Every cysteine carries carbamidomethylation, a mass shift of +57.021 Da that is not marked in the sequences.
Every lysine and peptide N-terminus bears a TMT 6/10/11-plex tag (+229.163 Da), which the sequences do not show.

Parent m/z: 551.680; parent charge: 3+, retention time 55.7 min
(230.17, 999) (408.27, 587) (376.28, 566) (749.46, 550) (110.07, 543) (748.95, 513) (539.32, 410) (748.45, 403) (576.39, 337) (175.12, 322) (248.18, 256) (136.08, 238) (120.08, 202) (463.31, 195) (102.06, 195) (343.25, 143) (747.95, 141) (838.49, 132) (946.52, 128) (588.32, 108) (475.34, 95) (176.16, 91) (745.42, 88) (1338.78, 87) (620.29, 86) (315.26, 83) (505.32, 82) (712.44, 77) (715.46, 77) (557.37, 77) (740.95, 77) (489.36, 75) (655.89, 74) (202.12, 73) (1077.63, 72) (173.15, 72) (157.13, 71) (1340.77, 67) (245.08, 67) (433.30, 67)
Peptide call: LKDFDLSK - 90% or IKDFDISK - 5%
The sequence fits with Ile and with Leu.
Calculated mass: 1652.0117 Da
Cleavages seen: 5 of 7
Neutral mass: 1652.018 Da
Labelled peaks for the first candidate:
230.17 whole tag
408.27 b3++
376.28 y1
539.32 b5++
576.39 y3
120.08 Imm-F
463.31 y2
343.25 b1
838.49 y5
315.26 a1
655.89 y7++
1077.63 b5

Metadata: The sample was taken from Oreochromis niloticus niloticus. Digested with trypsin. MS/MS on Q Exactive, fragmentation by HCD.